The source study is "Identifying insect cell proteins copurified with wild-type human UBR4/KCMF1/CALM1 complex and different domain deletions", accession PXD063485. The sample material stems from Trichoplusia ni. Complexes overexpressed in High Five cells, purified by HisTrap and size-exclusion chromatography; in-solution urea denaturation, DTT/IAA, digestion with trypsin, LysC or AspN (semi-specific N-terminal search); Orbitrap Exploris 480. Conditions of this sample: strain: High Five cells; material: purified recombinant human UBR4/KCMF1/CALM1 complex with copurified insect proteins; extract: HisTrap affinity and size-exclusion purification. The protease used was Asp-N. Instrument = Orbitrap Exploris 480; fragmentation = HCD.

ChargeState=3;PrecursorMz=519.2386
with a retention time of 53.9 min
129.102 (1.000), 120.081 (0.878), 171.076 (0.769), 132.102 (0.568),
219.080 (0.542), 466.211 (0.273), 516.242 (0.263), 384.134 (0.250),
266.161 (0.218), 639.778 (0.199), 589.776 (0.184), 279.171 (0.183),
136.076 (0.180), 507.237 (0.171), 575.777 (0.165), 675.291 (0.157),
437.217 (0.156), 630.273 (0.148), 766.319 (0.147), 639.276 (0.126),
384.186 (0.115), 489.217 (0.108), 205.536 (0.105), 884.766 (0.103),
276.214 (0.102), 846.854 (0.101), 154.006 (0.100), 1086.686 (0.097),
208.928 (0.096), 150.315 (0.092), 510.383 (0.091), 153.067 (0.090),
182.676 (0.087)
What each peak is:
mz,ion
132.102,y1 +L
279.171,y2 +F
384.186,y6++
437.217,y10+++
384.134,b3 +DMH
675.291,b5 +KY
639.276,b10++
630.273,b10-H2O++
219.080,a2
266.161,int HK
489.217,int C[Carbamidomethyl]AKE
120.081,imm(F)
136.076,imm(Y)
Peptide call: DMHKYNC[Carbamidomethyl]AKEFL
How sure: good
Modified residues: carbamidomethylation on C7; Chemical formula: C68H102N18O20S2; Matched intensity: 46%; Bond coverage: 6 of 11; Measured neutral mass: 1554.694 Da; Stretches of unproven order: D1-M2, K4-Y5, C7-E10